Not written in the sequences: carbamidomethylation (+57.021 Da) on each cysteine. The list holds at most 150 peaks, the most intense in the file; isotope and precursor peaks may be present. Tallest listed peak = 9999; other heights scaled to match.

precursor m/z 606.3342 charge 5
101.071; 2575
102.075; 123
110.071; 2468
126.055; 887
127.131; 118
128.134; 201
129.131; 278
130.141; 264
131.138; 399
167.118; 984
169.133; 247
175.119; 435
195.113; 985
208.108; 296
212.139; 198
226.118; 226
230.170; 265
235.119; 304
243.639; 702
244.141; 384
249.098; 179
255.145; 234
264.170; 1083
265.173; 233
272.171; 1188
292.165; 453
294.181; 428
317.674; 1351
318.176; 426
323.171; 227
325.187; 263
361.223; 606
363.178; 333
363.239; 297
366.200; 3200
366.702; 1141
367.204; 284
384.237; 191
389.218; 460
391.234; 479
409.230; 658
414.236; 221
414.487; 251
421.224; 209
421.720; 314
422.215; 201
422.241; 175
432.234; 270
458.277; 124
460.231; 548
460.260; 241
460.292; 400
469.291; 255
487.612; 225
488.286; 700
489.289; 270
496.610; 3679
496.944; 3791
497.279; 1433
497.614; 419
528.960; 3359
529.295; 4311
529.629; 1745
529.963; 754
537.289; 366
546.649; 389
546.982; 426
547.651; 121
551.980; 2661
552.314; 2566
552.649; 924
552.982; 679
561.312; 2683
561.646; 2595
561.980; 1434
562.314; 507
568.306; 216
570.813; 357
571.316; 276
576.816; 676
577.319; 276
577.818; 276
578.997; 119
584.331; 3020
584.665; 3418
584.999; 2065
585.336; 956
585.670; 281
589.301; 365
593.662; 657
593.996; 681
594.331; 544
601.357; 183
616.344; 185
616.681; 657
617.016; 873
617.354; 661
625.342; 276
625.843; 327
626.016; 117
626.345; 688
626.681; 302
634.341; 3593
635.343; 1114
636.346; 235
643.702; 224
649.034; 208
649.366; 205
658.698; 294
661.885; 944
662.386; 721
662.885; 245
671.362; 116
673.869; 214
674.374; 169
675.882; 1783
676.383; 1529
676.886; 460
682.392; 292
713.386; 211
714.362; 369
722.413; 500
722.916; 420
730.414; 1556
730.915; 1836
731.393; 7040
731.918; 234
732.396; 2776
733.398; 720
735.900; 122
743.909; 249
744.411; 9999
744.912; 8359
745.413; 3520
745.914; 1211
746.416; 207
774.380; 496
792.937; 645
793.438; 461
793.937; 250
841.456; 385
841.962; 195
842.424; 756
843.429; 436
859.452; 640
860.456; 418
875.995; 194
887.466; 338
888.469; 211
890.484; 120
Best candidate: TKTEEQGIPRPLHPPPPPPVQPPQHPR
Match confidence: 99%
Competing matches: none
Elemental formula: C137H215N41O37; Matched intensity: 69%; Protein match: Apoptotic chromatin condensation inducer in the nucleus (ACIN1, Q9UKV3); Residues: 1106-1132; Taxon: Homo sapiens
Identified fragments: 744.411 b13^2+, 744.912 b13^2+ isotope, 731.393 y6, 529.295 b14^3+ isotope, 496.944 b13^3+ isotope, 496.610 b13^3+, 634.341 y5, 745.413 b13^2+ 2nd isotope, 528.960 b14^3+, 366.200 y6^2+, 732.396 y6 isotope, 561.312 b15^3+, 561.646 b15^3+ isotope, 101.071 immonium Q, 110.071 immonium H, 529.629 b14^3+ 2nd isotope, 561.980 b15^3+ 2nd isotope, 497.279 b13^3+ 2nd isotope, 317.674 y5^2+, 745.914 b13^2+ 3rd isotope, 272.171 y2, 366.702 y6^2+ isotope, 635.343 y5 isotope, 195.113 int(PP), 167.118 int(PP-CO), 585.336 int(PPPPPV), 842.424 y7-NH3, 529.963 b14^3+ 3rd isotope, 733.398 y6 2nd isotope, 488.286 int(PPPPV), 593.996 b16^3+ isotope, 576.816 y10^2+, 409.230 y3, 593.662 b16^3+, 792.937 b14^2+, 859.452 y7, 460.231 int(PPQH), 594.331 b16^3+ 2nd isotope, 562.314 b15^3+ 3rd isotope, 391.234 int(PPPV), 793.438 b14^2+ isotope, 389.218 int(PPPP), 292.165 int(PPP), 843.429 y7-NH3 isotope, 175.119 y1, 294.181 int(PPV), 318.176 y5^2+ isotope, 497.614 b13^3+ 3rd isotope, 860.456 y7 isotope, 841.456 b15^2+, 714.362 y6-NH3, 537.289 y4, 363.178 int(PQH), 625.843 y11^2+ isotope, 421.720 y7-NH3^2+, 235.119 int(HP), 367.204 y6^2+ 2nd isotope, 577.319 y10^2+ isotope, 625.342 y11^2+, 577.818 y10^2+ 2nd isotope, 489.289 int(PPPPV) isotope, 325.187 int(PVQ), 793.937 b14^2+ 2nd isotope, 636.346 y5 2nd isotope, 255.145 y2-NH3, 323.171 int(QPP), 226.118 int(QP), 568.306 y10-NH3^2+, 673.869 y12^2+, 212.139 b2-H2O, 841.962 b15^2+ isotope, 616.344 int(PPPPVQ), 601.357 int(PRPLH), 422.241 int(PPVQ), 674.374 y12^2+ isotope, 102.075 immonium Q isotope

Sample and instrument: Sample species: Homo sapiens. Recorded for this sample: strain: U1810; material: lung cancer cell line cells; time: 32 h after transfection; method: TMT-10plex, HiRIEF, Q Exactive. Fragmentation by HCD.